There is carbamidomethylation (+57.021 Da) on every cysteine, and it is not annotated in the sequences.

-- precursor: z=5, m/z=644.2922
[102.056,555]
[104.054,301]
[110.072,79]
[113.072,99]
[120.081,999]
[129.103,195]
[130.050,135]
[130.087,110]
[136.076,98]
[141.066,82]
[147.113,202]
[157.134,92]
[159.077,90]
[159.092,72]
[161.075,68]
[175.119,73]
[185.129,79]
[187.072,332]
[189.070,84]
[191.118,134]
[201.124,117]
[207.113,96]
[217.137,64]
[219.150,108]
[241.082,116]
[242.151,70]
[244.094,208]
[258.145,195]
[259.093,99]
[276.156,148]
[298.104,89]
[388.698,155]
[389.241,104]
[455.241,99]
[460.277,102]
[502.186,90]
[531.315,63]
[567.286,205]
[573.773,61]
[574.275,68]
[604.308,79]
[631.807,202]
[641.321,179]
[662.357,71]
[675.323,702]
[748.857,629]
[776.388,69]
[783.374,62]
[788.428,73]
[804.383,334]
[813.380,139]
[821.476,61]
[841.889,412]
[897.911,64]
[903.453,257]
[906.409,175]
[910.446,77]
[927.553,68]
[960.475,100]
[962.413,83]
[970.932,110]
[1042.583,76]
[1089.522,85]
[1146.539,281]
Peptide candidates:
- AFVHWYVGEGMEEGEFSEAREDMAALEK (prob. 99%)
Elemental formula: C142H205N35O47S2
Monoisotopic mass: 3216.4169 Da
Error: +2.4 ppm
Precursor neutral mass: 3216.425 Da
Peak assignments: immonium F (120.081), y12++ (675.323), y13++ (748.857), immonium E (102.056), y15++ (841.889), b6 (804.383), internal GE (187.072), immonium M (104.054), b10 (1146.539), b7 (903.453), internal GEG (244.094), y10++ (567.286), y1 (147.113), y11++ (631.807), y1-H2O (129.103), y2-H2O (258.145), b5 (641.321), y2 (276.156), y14++ (813.380), a2 (191.118), internal EE-H2O (241.082), y17++ (970.932), y1-NH3 (130.087), y3 (389.241), y4 (460.277), b8 (960.475), b4 (455.241), internal EE (259.093), immonium Y (136.076), internal AL-CO (157.134), internal GE-CO (159.077), b9 (1089.522), internal GM (189.070), y17-NH3++ (962.413), immonium H (110.072), internal AL (185.129), immonium W (159.092), y6 (662.357), a6 (776.388), b10++ isotope (574.275), internal GM-CO (161.075), y5 (531.315), b10++ (573.773)

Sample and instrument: Species: Homo sapiens. The sample: material: kidney tissue; method: LC-MS/MS, Q Exactive HF. Protein digestion was performed with trypsin. Fragmentation | HCD.